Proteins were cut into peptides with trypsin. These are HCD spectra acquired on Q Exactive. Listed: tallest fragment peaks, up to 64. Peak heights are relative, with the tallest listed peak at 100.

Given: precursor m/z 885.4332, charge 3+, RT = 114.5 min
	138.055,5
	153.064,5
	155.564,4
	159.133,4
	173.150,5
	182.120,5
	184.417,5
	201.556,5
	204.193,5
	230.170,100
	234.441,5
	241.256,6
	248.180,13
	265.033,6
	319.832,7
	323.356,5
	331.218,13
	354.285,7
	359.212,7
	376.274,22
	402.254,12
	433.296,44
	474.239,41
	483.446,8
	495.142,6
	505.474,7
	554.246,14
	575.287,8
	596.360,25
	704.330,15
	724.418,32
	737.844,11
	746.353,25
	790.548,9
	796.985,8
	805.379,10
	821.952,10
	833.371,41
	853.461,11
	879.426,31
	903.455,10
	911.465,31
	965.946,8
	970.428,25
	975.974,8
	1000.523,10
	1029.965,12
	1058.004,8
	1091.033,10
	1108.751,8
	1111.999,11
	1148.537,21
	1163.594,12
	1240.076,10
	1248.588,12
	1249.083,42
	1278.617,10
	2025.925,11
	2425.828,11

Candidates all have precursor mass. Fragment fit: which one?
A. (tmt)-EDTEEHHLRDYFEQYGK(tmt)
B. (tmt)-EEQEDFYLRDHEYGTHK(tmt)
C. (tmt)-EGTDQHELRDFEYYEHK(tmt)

A.

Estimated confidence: 0.99
Ions assigned: 230.170 -> whole tag; 331.218 -> a1; 359.212 -> b1; 376.274 -> y1; 433.296 -> y2; 474.239 -> b2; 554.246 -> b7^2; 575.287 -> b3; 596.360 -> y3; 704.330 -> b4; 724.418 -> y4; 737.844 -> b10-17^2; 746.353 -> b10^2; 805.379 -> a5; 833.371 -> b5; 853.461 -> y5; 879.426 -> prec-18^3; 911.465 -> y12^2; 965.946 -> b13^2; 970.428 -> b6; 975.974 -> y13^2; 1000.523 -> y6; 1029.965 -> b14^2; 1091.033 -> y15^2; 1148.537 -> y16^2; 1163.594 -> y7; 1278.617 -> y8